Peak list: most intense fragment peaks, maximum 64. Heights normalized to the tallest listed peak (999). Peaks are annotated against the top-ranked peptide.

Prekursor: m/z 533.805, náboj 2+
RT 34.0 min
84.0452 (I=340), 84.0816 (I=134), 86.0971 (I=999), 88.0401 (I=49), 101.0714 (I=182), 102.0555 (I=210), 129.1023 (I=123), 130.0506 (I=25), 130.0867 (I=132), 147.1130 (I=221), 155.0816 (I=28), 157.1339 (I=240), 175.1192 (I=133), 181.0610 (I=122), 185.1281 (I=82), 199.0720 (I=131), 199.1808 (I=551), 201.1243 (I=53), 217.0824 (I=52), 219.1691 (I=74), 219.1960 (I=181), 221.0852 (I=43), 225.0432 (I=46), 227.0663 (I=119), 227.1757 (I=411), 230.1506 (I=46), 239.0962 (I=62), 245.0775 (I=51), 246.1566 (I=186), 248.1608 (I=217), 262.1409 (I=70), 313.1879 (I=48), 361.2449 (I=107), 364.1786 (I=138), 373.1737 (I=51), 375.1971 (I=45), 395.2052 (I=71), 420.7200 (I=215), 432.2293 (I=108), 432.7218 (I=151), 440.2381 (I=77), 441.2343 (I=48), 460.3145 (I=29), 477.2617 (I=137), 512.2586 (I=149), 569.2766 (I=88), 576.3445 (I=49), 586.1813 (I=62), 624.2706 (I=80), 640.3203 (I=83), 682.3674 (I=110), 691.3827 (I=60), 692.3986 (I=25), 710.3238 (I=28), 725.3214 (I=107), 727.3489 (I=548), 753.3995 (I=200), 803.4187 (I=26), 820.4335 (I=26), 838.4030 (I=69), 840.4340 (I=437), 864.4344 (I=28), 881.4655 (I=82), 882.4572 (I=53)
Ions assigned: y1 +R (175.1192) | y2 +A (246.1566) | y3 +E (375.1971) | y4 +H (512.2586) | y5 +Q (640.3203) | y6 +S (727.3489) | y6++ (364.1786) | y7 +I (840.4340) | y7++ (420.7200) | y8++ +L (477.2617) | b2 +LL (227.1757) | y6-NH3 (710.3238) | a2 (199.1808) | internal IS (201.1243) | imm. E-H2O (84.0452) | imm. L/I (86.0971) | imm. Q (101.0714) | imm. E (102.0555)
Candidate sequences:
- LLISQHEAR (confidence 0.99)
Share of listed intensity explained: 55%
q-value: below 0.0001
Protein: Kinesin heavy chain (Khc, P17210)
Organism: Drosophila melanogaster
Residues whose order the peaks leave open: none

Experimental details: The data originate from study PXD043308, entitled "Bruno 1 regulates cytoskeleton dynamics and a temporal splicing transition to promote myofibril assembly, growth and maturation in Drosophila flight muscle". The biological material was derived from Drosophila melanogaster. Sample details: material: flight muscle. The sample was digested using trypsin. Instrument: Q Exactive HF; fragmentation: HCD.